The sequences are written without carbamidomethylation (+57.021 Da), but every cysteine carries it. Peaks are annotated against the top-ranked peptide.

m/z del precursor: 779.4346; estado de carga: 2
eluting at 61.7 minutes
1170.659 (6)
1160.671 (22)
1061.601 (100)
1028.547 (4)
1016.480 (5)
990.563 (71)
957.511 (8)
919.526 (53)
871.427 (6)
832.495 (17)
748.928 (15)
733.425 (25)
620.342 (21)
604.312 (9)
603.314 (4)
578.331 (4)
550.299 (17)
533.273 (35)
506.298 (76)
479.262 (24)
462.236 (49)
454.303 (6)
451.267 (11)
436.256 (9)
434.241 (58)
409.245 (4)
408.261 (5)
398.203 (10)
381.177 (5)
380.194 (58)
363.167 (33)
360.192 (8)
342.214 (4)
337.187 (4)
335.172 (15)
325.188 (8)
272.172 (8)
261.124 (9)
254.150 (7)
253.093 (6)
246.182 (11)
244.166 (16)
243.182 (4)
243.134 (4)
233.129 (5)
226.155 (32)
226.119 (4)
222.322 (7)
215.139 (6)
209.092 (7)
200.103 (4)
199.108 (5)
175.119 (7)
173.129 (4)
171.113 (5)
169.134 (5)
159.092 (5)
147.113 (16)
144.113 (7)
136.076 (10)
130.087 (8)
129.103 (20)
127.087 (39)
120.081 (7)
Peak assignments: 1061.601 = y10 | 506.298 = y4 | 990.563 = y9 | 380.194 = b3-H2O | 919.526 = y8 | 733.425 = y6 | 479.262 = b4-H2O | 1160.671 = y11 | 620.342 = y5 | 129.103 = y1-H2O | 832.495 = y7 | 550.299 = b5-H2O | 147.113 = y1 | 246.182 = y2 | 398.203 = b3 | 136.076 = immonium Y | 261.124 = int(PY) | 325.188 = int(LNP) | 130.087 = y1-NH3 | 360.192 = int(PYV) | 209.092 = b2-H2O | 171.113 = int(VA) | 233.129 = int(PY-CO) | 381.177 = b3-NH3 | 199.108 = a2 | 603.314 = y5-NH3 | 409.245 = y3 | 342.214 = int(K(carb)VA)
Potential peptides: {"EPK(carb)VAASVLNPYVK": "70%", "(carb)-EPKVAASVLNPYVK": "30%"}
Same sequence; the site is what is uncertain.
Protein: ATP synthase peripheral stalk subunit OSCP, mitochondrial (ATP5PO, P48047)
Protein's organism: Homo sapiens

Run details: Taxonomy: Homo sapiens. Recorded for this sample: material: kidney tissue; method: LC-MS/MS, Q Exactive HF. Proteins were proteolysed with trypsin. Fragmentation was carried out by HCD.